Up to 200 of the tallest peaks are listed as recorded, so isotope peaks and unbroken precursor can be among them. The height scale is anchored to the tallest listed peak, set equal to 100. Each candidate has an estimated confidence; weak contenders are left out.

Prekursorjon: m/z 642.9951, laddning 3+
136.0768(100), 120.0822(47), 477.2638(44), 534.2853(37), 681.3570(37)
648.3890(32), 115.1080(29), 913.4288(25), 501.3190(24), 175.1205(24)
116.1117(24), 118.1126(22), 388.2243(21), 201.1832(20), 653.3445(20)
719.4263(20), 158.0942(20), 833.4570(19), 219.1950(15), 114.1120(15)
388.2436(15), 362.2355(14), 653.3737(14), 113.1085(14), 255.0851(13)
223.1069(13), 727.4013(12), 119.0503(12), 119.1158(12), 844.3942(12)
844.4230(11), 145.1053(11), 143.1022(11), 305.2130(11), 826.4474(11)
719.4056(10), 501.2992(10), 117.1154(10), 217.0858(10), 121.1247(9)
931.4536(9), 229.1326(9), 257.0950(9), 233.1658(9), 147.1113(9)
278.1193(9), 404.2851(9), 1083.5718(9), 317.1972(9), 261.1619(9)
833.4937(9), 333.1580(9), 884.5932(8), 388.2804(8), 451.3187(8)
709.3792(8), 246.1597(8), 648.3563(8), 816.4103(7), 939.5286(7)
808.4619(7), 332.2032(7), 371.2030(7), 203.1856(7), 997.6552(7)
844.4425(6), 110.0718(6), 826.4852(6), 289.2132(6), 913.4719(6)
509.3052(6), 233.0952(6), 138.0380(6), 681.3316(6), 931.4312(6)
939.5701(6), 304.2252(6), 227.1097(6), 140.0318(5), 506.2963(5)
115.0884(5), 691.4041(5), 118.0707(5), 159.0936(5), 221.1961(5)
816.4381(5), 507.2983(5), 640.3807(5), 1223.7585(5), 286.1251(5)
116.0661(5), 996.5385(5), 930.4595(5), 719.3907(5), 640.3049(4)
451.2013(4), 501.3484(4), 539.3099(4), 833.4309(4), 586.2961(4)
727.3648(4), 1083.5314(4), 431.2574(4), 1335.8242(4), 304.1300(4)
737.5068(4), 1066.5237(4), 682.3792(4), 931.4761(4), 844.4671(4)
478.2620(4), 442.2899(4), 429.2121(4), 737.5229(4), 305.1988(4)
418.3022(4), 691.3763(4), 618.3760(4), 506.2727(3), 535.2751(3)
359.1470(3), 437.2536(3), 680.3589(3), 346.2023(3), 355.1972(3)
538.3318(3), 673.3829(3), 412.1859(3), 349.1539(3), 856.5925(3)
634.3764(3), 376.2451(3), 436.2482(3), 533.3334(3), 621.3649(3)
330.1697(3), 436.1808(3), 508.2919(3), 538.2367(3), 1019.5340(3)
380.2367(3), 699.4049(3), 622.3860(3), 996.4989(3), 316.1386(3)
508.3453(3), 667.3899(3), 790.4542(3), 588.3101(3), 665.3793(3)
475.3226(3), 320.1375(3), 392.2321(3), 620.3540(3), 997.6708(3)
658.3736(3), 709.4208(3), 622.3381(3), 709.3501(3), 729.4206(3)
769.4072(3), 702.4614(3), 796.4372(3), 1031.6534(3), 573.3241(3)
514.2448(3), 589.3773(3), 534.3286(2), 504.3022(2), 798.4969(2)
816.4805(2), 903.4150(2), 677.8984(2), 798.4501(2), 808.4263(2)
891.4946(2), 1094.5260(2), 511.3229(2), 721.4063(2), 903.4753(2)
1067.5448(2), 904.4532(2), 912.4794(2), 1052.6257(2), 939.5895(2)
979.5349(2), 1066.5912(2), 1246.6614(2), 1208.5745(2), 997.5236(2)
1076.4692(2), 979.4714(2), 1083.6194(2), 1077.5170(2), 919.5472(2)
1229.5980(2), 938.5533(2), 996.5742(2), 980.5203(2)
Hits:
#1 (itraq8)-GNGFYSYNAFIAAAR at M+1 (85%)
#2 (itraq8)-GNGFYSYDAFIAAAR (5%)
More than one sequence is compatible with the scan.
PTMs: an iTRAQ 8-plex tag on the N-terminus
Formula: C82[13C]7H128N23[15N]O24
Explained intensity: 34%
Bonds covered: 11 of 14
Measured neutral mass: 1925.963 Da (M+1 peak)
Interpreted peaks, taking the likeliest candidate:
ion	m/z
tag reporter	113.1085
tag reporter	114.1120
tag reporter	115.1080
tag reporter	116.1117
tag reporter	117.1154
tag reporter	118.1126
tag reporter	119.1158
imm(Y)	136.0768
y1-NH3	158.0942
y1	175.1205
y2-NH3	229.1326
y2	246.1597
tag ion	305.2130
y3	317.1972
internal NAF	333.1580
internal YNA	349.1539
b1	362.2355
y4-NH3	371.2030
y4	388.2243
y5	501.3190
y6	648.3890
y7	719.4263
y8-NH3	816.4381
y8	833.4570
b6-NH3	913.4288
b6	930.4595
y9	996.5385
y10-NH3	1066.5237
y10	1083.5718
y11-NH3	1229.5980

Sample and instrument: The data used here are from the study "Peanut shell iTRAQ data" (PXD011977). The sample was sourced from Arachis hypogaea. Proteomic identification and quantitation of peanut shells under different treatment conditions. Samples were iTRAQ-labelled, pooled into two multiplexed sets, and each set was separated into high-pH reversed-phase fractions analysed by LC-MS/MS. Sample conditions: run type: fraction series; material: shell; extract: high-pH reversed-phase peptide fraction; itraq channels: mixed treatment conditions. The protein sample was treated with trypsin for digestion. Data were collected on TripleTOF 5600.